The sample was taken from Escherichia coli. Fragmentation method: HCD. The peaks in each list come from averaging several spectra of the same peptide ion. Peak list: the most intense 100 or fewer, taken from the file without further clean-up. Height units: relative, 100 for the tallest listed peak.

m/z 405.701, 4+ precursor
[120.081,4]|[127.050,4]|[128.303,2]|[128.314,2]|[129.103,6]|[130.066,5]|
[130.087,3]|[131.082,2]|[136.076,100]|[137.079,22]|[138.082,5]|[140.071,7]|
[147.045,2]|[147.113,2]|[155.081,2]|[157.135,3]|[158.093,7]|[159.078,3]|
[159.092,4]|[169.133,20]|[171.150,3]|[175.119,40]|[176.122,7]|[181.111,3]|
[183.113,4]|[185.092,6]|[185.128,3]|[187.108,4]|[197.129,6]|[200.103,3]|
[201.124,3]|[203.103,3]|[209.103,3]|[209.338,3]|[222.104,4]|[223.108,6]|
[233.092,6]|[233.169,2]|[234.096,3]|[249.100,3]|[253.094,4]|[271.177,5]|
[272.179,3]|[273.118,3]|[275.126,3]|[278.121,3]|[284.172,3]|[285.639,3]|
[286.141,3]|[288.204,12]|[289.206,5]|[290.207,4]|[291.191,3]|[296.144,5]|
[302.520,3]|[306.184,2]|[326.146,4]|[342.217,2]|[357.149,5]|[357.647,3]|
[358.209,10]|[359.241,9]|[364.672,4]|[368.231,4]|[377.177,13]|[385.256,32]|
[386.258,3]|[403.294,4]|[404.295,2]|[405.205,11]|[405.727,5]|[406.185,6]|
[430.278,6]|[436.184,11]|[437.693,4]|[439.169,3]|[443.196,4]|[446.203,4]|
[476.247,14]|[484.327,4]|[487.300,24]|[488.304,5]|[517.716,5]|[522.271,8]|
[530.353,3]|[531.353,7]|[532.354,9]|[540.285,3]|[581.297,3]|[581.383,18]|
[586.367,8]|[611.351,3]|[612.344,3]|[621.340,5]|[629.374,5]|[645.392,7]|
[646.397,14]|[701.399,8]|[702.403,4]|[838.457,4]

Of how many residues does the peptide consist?
It contains 14 residues.

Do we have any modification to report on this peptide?
Modifications to report: none.

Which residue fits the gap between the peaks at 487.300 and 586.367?
The step is 99.067; valine (V) has residue mass 99.068 and matches it.

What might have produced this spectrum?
{"YSAHHWHDVGAALR": "99%"}

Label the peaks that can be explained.
internal SA-CO	131.082
imm(Y)	136.076
imm(Y) M+1	137.079
imm(Y) M+2	138.082
internal AL-CO	157.135
y1-NH3	158.093
internal SA	159.078
imm(W)	159.092
y1	175.119
y1 M+1	176.122
internal AH-CO	181.111
internal AL	185.128
internal GAA	200.103
internal AH	209.103
a2	223.108
b2-H2O	233.092
internal HD	253.094
y2-NH3	271.177
internal HH	275.126
y2	288.204
y2 M+1	289.206
y3-NH3	342.217
y3	359.241
y4	430.278
internal WHD	439.169
y5	487.300
y5 M+1	488.304
b8^2	517.716
y10^2	581.297
y6	586.367
y7	701.399
y7 M+1	702.403
y8	838.457